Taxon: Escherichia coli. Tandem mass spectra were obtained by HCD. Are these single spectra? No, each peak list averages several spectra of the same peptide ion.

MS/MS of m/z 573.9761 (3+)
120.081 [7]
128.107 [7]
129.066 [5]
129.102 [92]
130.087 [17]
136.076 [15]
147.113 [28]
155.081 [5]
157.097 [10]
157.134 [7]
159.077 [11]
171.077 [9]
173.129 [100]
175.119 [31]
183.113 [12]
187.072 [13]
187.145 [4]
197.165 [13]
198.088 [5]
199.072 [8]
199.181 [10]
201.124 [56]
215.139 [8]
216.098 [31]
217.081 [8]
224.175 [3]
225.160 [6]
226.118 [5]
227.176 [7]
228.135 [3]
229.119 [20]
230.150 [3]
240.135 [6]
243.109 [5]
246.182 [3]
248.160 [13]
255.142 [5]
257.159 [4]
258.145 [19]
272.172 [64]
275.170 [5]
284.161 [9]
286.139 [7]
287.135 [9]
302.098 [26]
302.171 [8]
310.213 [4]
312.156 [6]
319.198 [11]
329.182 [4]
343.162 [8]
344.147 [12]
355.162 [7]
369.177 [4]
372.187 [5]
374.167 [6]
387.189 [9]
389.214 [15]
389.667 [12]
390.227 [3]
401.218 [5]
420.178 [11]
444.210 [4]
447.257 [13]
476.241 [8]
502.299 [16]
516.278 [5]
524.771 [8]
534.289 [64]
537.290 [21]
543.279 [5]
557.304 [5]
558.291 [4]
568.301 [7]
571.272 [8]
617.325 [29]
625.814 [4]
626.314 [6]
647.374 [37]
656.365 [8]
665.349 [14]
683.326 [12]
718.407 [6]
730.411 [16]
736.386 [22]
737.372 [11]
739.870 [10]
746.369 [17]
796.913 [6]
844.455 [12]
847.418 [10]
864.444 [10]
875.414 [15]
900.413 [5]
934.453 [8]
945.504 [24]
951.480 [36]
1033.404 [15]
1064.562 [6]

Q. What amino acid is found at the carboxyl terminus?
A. That is arginine (R).

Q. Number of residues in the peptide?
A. A total of 15 residues.

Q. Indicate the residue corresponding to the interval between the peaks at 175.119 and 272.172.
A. The gap is 97.053, which matches proline (P), residue mass 97.053.

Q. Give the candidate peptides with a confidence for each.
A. KLLDDAISQAQHQPR 99%

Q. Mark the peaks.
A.
175.119  y1
224.175  b2-H2O
225.160  b2-NH3
255.142  y2-NH3
272.172  y2
284.161  b5-H2O^2+
287.135  int SQA
302.098  int DDA
329.182  int ISQ
344.147  int LDD
387.189  int DAIS
476.241  y8^2+
537.290  y4
568.301  y10^2+
625.814  y11^2+
626.314  y11^2+ 13C
656.365  b6
665.349  y5
683.326  y12^2+
736.386  y6
739.870  y13^2+
847.418  y7-NH3
864.444  y7
934.453  y8-NH3
951.480  y8
1064.562  y9